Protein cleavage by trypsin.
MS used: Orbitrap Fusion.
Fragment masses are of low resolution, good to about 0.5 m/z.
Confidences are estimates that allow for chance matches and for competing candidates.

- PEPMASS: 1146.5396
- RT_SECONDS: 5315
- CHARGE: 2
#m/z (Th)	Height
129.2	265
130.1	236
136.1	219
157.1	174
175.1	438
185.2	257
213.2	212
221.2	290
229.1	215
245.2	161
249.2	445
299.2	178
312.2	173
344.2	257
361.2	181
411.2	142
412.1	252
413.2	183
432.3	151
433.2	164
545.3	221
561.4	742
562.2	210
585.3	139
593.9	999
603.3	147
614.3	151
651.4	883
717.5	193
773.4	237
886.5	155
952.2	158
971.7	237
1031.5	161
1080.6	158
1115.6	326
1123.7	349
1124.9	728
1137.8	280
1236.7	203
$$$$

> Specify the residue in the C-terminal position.
Residue: arginine (R).

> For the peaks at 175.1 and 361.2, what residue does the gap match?
The difference is 186.1, which corresponds to tryptophan (W), residue mass 186.1.

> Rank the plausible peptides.
TFYYTTVDDAWRPDTVWR (almost certain)

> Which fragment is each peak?
593.9 [y9^2], 651.4 [y10^2], 561.4 [y4], 249.2 [b2], 175.1 [y1], 1115.6 [y8], 221.2 [a2], 1137.8 [precursor-H2O^2], 344.2 [y2-NH3], 412.1 [b3], 773.4 [y6], 136.1 [Y immonium], 562.2 [y4 isotope], 361.2 [y2], 157.1 [y1-H2O]

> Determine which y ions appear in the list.
y1, y2, y4, y6, y8, y9 and y10.

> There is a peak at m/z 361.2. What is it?
The identity of the m/z 361.2 peak is y2: the last 2 residues (WR), charge 1+.